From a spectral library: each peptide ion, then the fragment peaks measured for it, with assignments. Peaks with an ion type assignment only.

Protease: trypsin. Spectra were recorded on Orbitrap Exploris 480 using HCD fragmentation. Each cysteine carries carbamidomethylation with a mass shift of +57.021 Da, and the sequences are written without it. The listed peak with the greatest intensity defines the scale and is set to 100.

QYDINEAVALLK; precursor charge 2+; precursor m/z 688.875
1099.5492	13.1 (b10-H2O)
1085.6166	40.6 (y10)
986.4645	20.2 (b9-H2O)
970.5961	11.7 (y9)
915.4333	7.3 (b8-H2O)
857.5095	68.3 (y8)
840.4714	11.0 (y8-NH3)
816.3449	10.2 (b7-H2O)
746.3072	13.3 (b6-NH3)
743.4718	21.7 (y7)
679.8704	100.0 (precursor-H2O^2)
614.4296	22.8 (y6)
543.3895	16.2 (y5)
444.3191	29.5 (y4)
407.1584	8.7 (b3)
390.1297	18.1 (b3-NH3)
389.1458	14.2 (b3-H2O)
373.2801	10.0 (y3)
292.1312	11.8 (b2)
275.1032	16.7 (b2-NH3)
274.1188	7.6 (b2-H2O)
264.1340	34.3 (a2)
260.1974	16.5 (y2)
Reliability: secure